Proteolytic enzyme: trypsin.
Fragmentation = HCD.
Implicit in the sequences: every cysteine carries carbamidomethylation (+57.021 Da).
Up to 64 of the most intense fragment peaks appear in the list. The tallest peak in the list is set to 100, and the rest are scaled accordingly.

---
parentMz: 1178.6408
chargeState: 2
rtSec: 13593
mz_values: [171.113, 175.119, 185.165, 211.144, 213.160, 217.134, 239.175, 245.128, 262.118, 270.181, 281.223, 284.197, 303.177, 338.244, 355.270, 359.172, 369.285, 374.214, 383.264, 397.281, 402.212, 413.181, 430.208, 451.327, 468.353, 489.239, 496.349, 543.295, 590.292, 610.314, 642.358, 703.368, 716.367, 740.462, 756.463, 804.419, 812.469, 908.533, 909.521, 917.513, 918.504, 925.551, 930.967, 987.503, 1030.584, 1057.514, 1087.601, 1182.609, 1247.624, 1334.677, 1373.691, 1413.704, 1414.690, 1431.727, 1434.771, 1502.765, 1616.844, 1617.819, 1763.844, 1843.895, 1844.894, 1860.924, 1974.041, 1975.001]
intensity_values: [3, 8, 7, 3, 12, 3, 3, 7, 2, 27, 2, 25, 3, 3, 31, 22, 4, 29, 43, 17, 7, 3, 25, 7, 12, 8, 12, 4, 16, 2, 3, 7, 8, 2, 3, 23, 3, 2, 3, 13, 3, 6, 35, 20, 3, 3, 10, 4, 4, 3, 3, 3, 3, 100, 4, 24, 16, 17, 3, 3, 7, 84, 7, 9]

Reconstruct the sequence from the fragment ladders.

Neutral precursor mass: 2355.267 Da, from m/z 1178.6408 at charge 2+.

y ions, from the C-terminus, starting at water plus a proton (19.018):
y1 175.119: +156.101 = R
y2 303.177: +128.058 = Q
y3 374.214: +71.037 = A
y4 489.239: +115.025 = D
y5 590.292: +101.053 = T
y6 703.368: +113.076 = L/I
y7 804.419: +101.051 = T
y8 917.513: +113.094 = L/I
y9 1030.584: +113.071 = L/I
y10 1087.601: +57.017 = G
y11 1247.624: +160.023 = C(+57.02)
y13 1431.727: +184.103 = possibly A + L/I, or P + S
y14 1502.765: +71.038 = A
y? 1860.924: +358.159 = residues not identified by this step
Delta mass, final y ion to intact peptide (MH+): 495.35 = residues not identified by this step

From the N-terminus, the b series, with one proton (1.007) as its origin:
b2 213.160: +212.153 = possibly L/I + V
b3 270.181: +57.021 = G
b4 383.264: +113.083 = L/I
b5 496.349: +113.085 = L/I
b7 740.462: +244.113 = possibly F + P, or L/I + M
b9 925.551: +185.089 = possibly A + N, or G + Q

The complement of y 1502.765 lies 114.05 from b 740.462: N

Partial sequence: [212.153 Da]GLL[244.113 Da]NA[184.103 Da]CGLLTLTDAQR. Each L may be isoleucine.

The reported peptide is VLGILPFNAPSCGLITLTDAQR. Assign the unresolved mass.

212.153: VL, 212.152 by calculation
244.113: PF, 244.121 by calculation
184.103: PS, 184.085 by calculation
Calculated mass 2355.262 Da; observed 2355.267 Da.

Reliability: almost certain, 99%
Fragment matches:
- y13, 1431.727
- y17, 1860.924
- b4, 383.264
- y17^2, 930.967
- a4, 355.270
- y3, 374.214
- b3, 270.181
- PFNA internal, 430.208
- LGI internal, 284.197
- y14, 1502.765
- y7, 804.419
- PFN internal, 359.172
- y18^2, 987.503
- LGIL internal, 397.281
- y5, 590.292
- y8, 917.513
- b5, 496.349
- b2, 213.160
- a5, 468.353
- y10, 1087.601
- y4, 489.239
- y1, 175.119
- y13^2, 716.367
- a2, 185.165
- PF internal, 245.128
- y6, 703.368
- y17-17 M+1, 1844.894
- b9, 925.551
- y11, 1247.624
- y17-17, 1843.895
- LG internal, 171.113
- LP internal, 211.144
- PF-28 internal, 217.134
- y12, 1334.677
- y13-18, 1413.704
- y13-17, 1414.690
- y2, 303.177
- y9, 1030.584
- b9-17, 908.533
- b7, 740.462
- FN internal, 262.118